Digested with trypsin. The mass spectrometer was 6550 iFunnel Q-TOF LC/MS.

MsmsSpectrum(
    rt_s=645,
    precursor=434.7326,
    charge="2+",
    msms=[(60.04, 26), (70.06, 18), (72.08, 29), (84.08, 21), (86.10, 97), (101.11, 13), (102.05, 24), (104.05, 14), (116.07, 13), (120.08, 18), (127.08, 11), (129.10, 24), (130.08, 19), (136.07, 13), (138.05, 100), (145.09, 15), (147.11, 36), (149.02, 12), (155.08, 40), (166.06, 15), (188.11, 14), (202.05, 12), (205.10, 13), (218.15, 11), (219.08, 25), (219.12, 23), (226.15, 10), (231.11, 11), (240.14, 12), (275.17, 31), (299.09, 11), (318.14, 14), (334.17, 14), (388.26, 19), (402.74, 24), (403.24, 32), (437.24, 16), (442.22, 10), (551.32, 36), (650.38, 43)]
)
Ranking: {"AM(ox)VYLGAK": "99%"}
Molecular formula: C39H65N9O11S | Error: -2.0 ppm | Backbone bonds with an ion: 6 of 7 | Specificity: one end was not made by the enzyme | Stretches of unproven order: A1-M2
What each peak is: 86.10 (immonium L/I), 650.38 (y6), 155.08 (b2-CH4SO), 147.11 (y1), 551.32 (y5), 275.17 (y3), 72.08 (immonium V), 219.08 (b2), 129.10 (y1-H2O), 84.08 (immonium K-NH3), 388.26 (y4), 334.17 (YLG internal), 104.05 (immonium M), 318.14 (b3), 136.07 (immonium Y), 218.15 (y2)